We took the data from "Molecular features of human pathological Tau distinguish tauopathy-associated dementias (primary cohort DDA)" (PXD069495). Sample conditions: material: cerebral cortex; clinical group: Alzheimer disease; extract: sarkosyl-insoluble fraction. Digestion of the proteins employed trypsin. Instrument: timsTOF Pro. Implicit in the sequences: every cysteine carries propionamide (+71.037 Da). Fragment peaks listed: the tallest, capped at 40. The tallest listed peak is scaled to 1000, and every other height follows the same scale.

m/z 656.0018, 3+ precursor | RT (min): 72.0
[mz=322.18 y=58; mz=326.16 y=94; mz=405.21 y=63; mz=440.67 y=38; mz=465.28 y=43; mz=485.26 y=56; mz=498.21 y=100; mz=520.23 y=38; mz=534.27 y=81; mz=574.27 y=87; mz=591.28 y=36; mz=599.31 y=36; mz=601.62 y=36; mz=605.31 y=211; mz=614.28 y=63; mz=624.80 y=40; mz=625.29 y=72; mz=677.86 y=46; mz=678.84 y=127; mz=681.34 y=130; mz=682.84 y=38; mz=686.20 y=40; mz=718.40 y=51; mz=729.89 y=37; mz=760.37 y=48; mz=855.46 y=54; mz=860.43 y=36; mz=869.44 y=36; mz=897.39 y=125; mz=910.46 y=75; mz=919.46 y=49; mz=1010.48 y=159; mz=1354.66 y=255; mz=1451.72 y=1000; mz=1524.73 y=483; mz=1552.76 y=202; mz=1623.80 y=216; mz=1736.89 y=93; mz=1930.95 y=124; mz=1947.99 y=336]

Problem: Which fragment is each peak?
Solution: 534.27 y4+, 605.31 y5+, 718.40 y6+, 855.46 y7+, 1354.66 y12+, 1451.72 y13+, 1552.76 y14+, 1623.80 y15+, 1736.89 y16+, 919.46 y17++, 624.80 b12++, 681.34 b13++, 860.43 y16-NH3++, 910.46 y17-H2O++, 326.16 int. PPM, 498.21 int. PPMGD

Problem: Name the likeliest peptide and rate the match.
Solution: QTLATPPMGDVHIAIMDR - confident, 99%